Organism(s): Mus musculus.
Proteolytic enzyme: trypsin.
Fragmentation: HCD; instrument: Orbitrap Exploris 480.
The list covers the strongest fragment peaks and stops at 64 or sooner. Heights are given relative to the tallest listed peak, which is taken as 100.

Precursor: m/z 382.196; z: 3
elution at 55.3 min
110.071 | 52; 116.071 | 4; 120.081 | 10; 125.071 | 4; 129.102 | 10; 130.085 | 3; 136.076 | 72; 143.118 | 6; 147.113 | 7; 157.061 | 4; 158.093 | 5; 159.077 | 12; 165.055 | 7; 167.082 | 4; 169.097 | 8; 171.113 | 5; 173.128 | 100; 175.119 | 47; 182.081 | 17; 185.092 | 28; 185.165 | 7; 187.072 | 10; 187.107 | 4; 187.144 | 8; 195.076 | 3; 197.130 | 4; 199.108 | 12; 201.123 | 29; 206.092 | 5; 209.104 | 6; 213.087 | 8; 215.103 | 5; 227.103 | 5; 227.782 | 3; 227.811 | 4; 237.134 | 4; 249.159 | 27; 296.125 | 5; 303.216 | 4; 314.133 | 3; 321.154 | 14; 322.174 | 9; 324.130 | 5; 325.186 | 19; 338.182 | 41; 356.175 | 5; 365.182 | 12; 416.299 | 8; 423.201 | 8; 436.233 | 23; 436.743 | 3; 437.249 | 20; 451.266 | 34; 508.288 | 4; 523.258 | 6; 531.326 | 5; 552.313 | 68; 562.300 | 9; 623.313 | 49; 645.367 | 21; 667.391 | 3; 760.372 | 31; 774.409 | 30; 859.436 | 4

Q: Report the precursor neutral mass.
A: 1143.566 Da, where the mass equals 3 times (m/z − 1.00728).

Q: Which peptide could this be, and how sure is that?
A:
1) VDAVHADVYR (prob. 98%)

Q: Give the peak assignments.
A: immonium H at 110.07 | immonium Y at 136.08 | y1-NH3 at 158.09 | y1 at 175.12 | a2 at 187.11 | b2 at 215.10 | y2-NH3 at 321.15 | int HAD at 324.13 | y2 at 338.18 | int DAVH at 423.20 | y3 at 437.25 | y9++ at 523.26 | y5 at 623.31 | y6 at 760.37 | y7 at 859.44